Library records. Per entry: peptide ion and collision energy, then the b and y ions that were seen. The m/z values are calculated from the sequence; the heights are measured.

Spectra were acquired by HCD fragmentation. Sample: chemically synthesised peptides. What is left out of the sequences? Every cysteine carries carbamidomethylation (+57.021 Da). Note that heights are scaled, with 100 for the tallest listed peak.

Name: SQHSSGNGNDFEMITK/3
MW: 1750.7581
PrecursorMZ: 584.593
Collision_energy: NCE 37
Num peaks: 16
147.113 39 y1
216.098 8 b2
248.160 100 y2
353.157 27 b3
361.245 35 y3
440.189 22 b4
492.285 41 y4
527.221 5 b5
566.226 15 b11++
584.242 8 b6
621.328 57 y5
698.285 15 b7
755.307 19 b8
768.396 34 y6
883.423 22 y7
984.377 8 b10

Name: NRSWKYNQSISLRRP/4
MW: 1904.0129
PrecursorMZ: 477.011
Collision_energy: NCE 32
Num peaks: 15
116.071 10 y1
271.151 5 b2
358.183 12 b3
371.240 4 y6++
411.895 3 y10+++
414.756 28 y7++
418.214 16 b6++
454.593 5 y11+++
478.785 43 y8++
535.807 100 y9++
544.263 34 b4
545.630 4 y13+++
617.339 96 y10++
672.358 34 b5
681.386 12 y11++

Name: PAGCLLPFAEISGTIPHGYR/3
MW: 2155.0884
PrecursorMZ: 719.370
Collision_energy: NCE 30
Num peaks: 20
169.097 19 b2
175.119 15 y1
226.119 15 b3
315.161 24 y5++
386.149 10 b4
494.254 15 y9++
499.233 25 b5
532.263 10 y4
550.796 16 y10++
612.317 83 b6
629.315 100 y5
742.399 18 y6
772.896 32 y14++
829.438 14 y15++
856.439 20 b8
900.469 39 y8
927.476 16 b9
965.996 15 y17++
987.501 92 y9
1056.518 42 b10

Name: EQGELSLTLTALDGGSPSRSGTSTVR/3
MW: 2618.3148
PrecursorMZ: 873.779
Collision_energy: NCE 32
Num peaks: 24
175.119 13 y1
258.108 11 b2
315.130 7 b3
444.173 7 b4
524.281 4 y10++
557.257 2 b5
624.818 79 y13++
682.332 12 y14++
707.368 2 y7
738.874 13 y15++
757.373 3 b7
774.392 18 y16++
824.916 47 y17++
858.420 3 b8
881.458 44 y18++
931.982 85 y19++
988.524 45 y20++
1032.040 100 y21++
1047.554 4 y10
1088.582 33 y22++
1153.103 3 y23++
1173.575 5 b24++
1181.614 29 y24++
1248.629 4 y13

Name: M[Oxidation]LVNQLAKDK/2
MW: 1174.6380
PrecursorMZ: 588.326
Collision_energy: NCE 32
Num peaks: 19
147.113 18 y1
261.127 72 b2
262.140 40 y2
360.195 64 b3
390.235 29 y3
408.732 5 y7++
458.267 18 y8++
461.272 36 y4
474.238 5 b4
514.809 9 y9++
574.356 26 y5
602.297 8 b5
702.414 16 y6
715.381 4 b6
786.418 3 b7
816.457 100 y7
914.513 1 b8
915.526 91 y8
1028.610 12 y9

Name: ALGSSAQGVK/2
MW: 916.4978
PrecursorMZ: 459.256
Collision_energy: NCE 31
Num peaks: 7
147.113 11 y1
185.128 17 b2
303.203 10 y3
423.738 5 y9++
589.330 9 y6
676.362 17 y7
733.384 100 y8